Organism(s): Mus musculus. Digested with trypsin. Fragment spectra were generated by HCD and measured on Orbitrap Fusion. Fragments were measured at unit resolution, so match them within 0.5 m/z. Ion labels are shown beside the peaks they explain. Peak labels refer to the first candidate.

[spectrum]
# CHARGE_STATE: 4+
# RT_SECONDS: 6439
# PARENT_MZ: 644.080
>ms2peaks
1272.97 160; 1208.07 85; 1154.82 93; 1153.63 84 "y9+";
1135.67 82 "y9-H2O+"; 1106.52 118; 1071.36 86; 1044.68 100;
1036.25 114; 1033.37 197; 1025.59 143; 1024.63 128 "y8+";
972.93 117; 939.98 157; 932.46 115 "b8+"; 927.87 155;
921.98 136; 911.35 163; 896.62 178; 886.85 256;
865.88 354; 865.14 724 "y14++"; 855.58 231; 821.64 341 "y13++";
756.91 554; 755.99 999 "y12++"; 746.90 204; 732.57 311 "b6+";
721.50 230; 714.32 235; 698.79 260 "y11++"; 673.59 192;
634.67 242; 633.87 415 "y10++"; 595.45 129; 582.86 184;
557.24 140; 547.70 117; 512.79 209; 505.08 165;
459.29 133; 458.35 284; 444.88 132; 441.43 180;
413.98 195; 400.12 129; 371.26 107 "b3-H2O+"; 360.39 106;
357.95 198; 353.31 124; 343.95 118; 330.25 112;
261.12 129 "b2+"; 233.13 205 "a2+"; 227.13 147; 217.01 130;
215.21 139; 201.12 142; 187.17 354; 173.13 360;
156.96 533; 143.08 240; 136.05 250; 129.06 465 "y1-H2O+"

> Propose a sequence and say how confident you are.
FLKELTLSMDELEENFRSMLK - confident

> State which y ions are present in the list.
y8, y9, y10, y11, y12, y13 and y14.